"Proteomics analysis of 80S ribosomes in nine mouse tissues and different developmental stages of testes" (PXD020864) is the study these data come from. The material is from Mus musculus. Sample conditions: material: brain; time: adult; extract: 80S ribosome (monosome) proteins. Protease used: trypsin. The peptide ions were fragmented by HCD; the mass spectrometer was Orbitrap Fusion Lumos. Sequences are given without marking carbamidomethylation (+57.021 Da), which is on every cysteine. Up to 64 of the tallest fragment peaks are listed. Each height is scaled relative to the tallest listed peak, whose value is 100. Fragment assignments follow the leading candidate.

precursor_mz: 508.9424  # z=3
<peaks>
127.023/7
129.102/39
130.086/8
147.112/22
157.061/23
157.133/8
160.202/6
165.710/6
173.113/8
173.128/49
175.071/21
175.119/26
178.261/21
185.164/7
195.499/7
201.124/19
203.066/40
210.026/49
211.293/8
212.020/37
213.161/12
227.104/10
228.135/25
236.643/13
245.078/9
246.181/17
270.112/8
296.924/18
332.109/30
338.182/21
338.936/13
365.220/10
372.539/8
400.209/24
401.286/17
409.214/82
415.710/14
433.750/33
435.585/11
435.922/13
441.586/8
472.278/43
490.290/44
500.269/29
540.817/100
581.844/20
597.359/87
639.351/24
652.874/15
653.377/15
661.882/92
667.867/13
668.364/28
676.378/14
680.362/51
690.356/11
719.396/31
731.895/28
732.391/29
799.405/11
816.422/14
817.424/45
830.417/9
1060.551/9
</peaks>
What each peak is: 175.119 [y1 +R], 401.286 [y3 +II], 365.220 [y6 2+ +RGD], 433.750 [y7 2+ +H], 490.290 [y8 2+ +I], 540.817 [y9 2+ +T], 597.359 [y10 2+ +L], 661.882 [y11 2+ +E], 441.586 [y11 3+], 719.396 [y12 2+ +D], 203.066 [b2 +SD], 332.109 [b3 +E], 652.874 [y11-H2O 2+], 175.071 [a2], 653.377 [y11-H2O 2+ 13C]
Suggested sequence: SDELTIHRGDIIR
P(correct): 0.99
Monoisotopic mass: 1523.8056 Da
Share of listed intensity explained: 36%
Protein: Jouberin (Ahi1, Q8K3E5)
Protein positions: 918-930
Species: Mus musculus